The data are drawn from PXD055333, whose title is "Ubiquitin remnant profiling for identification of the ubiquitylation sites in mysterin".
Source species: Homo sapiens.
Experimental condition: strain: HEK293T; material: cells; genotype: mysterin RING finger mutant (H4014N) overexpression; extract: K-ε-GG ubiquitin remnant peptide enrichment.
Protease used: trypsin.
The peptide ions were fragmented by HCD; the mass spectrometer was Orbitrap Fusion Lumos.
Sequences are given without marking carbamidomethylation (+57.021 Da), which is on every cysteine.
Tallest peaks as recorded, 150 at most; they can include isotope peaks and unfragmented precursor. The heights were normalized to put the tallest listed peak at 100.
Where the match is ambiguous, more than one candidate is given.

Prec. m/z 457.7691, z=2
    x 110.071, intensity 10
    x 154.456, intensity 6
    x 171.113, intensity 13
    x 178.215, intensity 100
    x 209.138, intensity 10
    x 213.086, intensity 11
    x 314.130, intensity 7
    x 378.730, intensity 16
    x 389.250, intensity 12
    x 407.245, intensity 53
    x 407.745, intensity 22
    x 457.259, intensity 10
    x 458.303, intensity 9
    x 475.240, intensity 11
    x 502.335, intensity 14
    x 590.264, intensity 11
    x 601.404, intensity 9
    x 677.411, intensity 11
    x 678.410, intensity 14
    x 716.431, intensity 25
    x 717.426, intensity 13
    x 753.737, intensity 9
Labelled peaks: y2 +K(gg)K at 389.25, y3 +L at 502.34, y4 +V at 601.40, y5 +D at 716.43, y6 2+ +P at 407.25, a2 at 171.11, y6 2+ 13C at 407.75
Candidates, best first:
#1 TPDVLK(gg)K	65%
#2 TPDVLKK(gg)	35%
Localization is not certain.
Protein: Stress-induced-phosphoprotein 1 (STIP1, P31948) | Protein's organism: Homo sapiens | Observed mass: 913.524 Da